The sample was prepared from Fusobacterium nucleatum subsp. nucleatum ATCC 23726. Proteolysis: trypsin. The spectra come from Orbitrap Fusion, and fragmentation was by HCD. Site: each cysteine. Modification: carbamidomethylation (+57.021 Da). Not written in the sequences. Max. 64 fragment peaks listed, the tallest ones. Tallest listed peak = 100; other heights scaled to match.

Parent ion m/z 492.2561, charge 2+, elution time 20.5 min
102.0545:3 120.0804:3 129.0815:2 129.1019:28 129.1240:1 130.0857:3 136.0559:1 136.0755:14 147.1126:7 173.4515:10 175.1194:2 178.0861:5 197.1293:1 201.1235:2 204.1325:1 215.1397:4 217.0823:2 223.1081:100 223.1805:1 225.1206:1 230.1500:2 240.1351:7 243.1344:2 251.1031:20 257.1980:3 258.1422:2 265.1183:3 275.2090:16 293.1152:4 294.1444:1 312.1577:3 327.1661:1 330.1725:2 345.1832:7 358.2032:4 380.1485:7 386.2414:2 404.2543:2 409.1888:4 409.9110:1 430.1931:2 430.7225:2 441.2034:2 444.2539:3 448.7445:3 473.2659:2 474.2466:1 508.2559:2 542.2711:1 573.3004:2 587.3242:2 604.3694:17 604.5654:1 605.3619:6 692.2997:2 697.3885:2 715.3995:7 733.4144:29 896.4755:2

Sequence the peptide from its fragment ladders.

Precursor m/z 492.2561, charge 2+, neutral mass 982.498 Da.

Here is the y series, read from the C-terminus and starting from water plus a proton (19.018):
y1 147.1126: +128.0948 = K
y2 275.2090: +128.0964 = K
y3 404.2543: +129.0453 = E
y5 604.3694: +200.1151 = possibly L/I + S, or T + V
y6 733.4144: +129.0450 = E
y7 896.4755: +163.0611 = Y
Delta (MH+ - last y): 87.03 = S

b series, reading in from the N-terminus, initial value a proton (1.007):
b2 251.1031: +250.0958 = possibly S + Y
b3 380.1485: +129.0454 = E

These steps get as far as SYE[200.1151]EKK, leaving the gaps open.

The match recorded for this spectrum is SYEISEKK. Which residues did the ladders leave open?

200.1151 = IS (calculated 200.116)
Peptide mass: 982.497 Da (calculated).

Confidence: very high
Ions assigned: 102.0545 -> imm. E, 129.1019 -> y1-H2O, 130.0857 -> y1-NH3, 136.0755 -> imm. Y, 147.1126 -> y1, 201.1235 -> internal-IS, 215.1397 -> internal-EI-CO, 217.0823 -> internal-SE, 223.1081 -> a2, 243.1344 -> internal-EI, 251.1031 -> b2, 257.1980 -> y2-H2O, 265.1183 -> internal-YE-CO, 275.2090 -> y2, 293.1152 -> internal-YE, 358.2032 -> y6-H2O++, 380.1485 -> b3, 386.2414 -> y3-H2O, 404.2543 -> y3, 448.7445 -> y7++, 473.2659 -> y4-H2O, 604.3694 -> y5, 715.3995 -> y6-H2O, 733.4144 -> y6, 896.4755 -> y7